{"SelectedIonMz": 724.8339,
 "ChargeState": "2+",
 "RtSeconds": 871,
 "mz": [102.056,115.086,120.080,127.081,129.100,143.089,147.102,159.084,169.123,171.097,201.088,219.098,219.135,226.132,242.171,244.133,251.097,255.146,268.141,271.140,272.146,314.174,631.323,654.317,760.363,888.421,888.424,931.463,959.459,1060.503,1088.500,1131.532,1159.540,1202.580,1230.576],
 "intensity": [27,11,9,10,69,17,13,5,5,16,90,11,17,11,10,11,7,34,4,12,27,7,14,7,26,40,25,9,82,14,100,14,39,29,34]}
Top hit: DYRPVEQAEAAEA
Estimated probability: 99%
Calculated monoisotopic mass: 1447.6579 Da
Explained intensity: 60%
Bonds covered: 7 of 12
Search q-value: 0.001
Observed mass: 1447.653 Da
Peptide ends: one end was not made by the enzyme
Order not shown by the fragments: D1-V5, E12-A13
Fragment assignments:
1088.50 b9
201.09 y2-H2O
959.46 b8
888.42 b7
1159.54 b10
1230.58 b11
1202.58 a11
102.06 immonium E
760.36 b6
631.32 b5
1060.50 a9
219.10 y2
931.46 a8

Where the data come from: Digestion enzyme: trypsin.